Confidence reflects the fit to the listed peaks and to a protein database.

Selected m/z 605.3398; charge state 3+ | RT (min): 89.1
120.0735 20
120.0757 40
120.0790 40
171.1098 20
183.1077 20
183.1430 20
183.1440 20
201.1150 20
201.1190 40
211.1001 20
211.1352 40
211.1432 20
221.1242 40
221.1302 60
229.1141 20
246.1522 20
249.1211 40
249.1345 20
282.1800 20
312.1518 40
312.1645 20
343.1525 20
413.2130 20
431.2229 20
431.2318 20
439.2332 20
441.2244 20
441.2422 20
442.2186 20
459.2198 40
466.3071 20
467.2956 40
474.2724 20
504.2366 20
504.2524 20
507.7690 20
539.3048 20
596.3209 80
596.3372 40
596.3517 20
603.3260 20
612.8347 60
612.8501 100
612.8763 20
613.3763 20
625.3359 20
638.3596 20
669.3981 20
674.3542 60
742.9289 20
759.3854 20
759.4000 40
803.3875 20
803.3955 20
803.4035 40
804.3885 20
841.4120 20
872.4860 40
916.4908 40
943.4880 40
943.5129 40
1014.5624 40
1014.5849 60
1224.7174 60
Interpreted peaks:
- 539.30: y4
- 596.32: y5
- 759.39: y6
- 872.49: y7
- 943.51: y8
- 1014.56: y9
- 507.77: y9^2
- 612.85: y11^2
- 669.40: y12^2
- 742.93: y13^2
- 229.11: b2
- 312.15: b3-H2O
- 459.22: b4-H2O
- 282.18: internal PLA
- 466.31: internal PLAAL
- 120.08: immonium F
First choice: EVTFLPLAALYGHNIR
P(correct): 99%
Molecular formula: C85H132N22O22 | Calculated monoisotopic mass: 1812.9887 Da | Precursor mass error: +4.9 ppm | Share of listed intensity explained: 30% | Species: Chlamydomonas reinhardtii | Neutral mass: 1812.998 Da | Order not fixed by the main ion series: E1-V2, P6-L7, H13-R16

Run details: The sample analysed here came from Chlamydomonas reinhardtii. Protease used: trypsin. The mass spectrometer was TripleTOF 5600.